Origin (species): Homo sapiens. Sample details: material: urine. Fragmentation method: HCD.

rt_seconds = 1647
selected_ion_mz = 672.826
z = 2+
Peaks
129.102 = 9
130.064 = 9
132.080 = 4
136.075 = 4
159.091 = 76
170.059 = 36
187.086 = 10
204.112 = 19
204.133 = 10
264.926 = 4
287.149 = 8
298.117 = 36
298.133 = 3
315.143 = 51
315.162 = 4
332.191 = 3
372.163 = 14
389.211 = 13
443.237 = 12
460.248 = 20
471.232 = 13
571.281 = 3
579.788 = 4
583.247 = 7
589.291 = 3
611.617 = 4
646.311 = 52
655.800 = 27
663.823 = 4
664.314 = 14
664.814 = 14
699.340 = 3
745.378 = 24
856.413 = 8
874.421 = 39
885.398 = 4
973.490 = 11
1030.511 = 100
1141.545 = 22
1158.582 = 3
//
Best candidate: WQGVEVGEAGQGK - 99%
Mods: none | Elemental formula: C58H89N17O20 | Theoretical neutral mass: 1343.6470 Da | Share of listed intensity explained: 83% | Cleavages seen: 11 of 12 | Protein match: Basement membrane-specific heparan sulfate proteoglycan core protein (HSPG2, P98160) | Location: 4245-4257 | Organism: Homo sapiens | Observed mass: 1343.637 Da | Residues the ladder does not order: G12-K13
Assignments:
y(1)-H2O: 129.102
immonium W: 159.091
y(2): 204.133
a(2): 287.149
b(2)-NH3: 298.117
b(2): 315.143
y(3)-NH3: 315.162
y(3): 332.191
b(3): 372.163
y(4): 389.211
a(4): 443.237
y(5): 460.248
b(4): 471.232
y(6)-H2O: 571.281
y(12)++: 579.788
b(5)-NH3: 583.247
y(6): 589.291
y(7): 646.311
prec-H2O++: 663.823
prec-NH3++: 664.314
prec-NH3++ 13C: 664.814
b(6): 699.340
y(8): 745.378
y(9)-H2O: 856.413
y(9): 874.421
b(8): 885.398
y(10): 973.490
y(11): 1030.511
y(12)-NH3: 1141.545